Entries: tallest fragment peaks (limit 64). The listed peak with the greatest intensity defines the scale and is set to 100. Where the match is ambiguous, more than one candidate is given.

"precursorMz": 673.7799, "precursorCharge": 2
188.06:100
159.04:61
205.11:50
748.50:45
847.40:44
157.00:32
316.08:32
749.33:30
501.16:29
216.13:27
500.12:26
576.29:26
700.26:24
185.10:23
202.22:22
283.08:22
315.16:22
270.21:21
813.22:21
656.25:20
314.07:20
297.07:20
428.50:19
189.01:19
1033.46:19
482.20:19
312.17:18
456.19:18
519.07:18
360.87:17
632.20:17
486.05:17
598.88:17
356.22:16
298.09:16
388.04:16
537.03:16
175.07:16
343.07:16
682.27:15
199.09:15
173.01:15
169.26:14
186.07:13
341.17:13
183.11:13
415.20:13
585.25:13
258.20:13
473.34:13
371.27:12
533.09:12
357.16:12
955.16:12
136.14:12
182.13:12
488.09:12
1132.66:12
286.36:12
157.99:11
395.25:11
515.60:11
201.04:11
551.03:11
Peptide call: SPEVM(+15.99)STVSGT(+79.97)R
Assignment confidence: 0.50
Other possibilities: SPEVM(+15.99)STVS(+79.97)GTR (0.30)
From protein: SH3 and multiple ankyrin repeat domains protein 2 (Shank2, Q80Z38)
Taxon: Mus musculus
Neutral mass: 1345.545 Da
Marked peaks under the best match: 748.50 b7, 847.40 b8, 157.00 a2, 501.16 y5-H3PO4, 500.12 y4, 700.26 y6, 185.10 b2, 315.16 y3-H3PO4, 314.07 b3, 1033.46 y9, 482.20 y4-H2O, 356.22 y2, 175.07 y1, 682.27 y6-H2O, 258.20 y2-H3PO4, 395.25 b4-H2O or y3-H2O

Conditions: Sampled organism(s): Mus musculus. Experimental condition: strain: iRin37-WT (rat insulinoma cell line); material: cells, immunoprecipitated Cx37 gel band; genotype: doxycycline-inducible wild type Cx37; time: 24 h doxycycline induction; extract: Cx37 immunoprecipitation, in-gel trypsin digest. Instrument for these spectra: Orbitrap Fusion Lumos. Expect fragment mass errors of up to 0.5 m/z.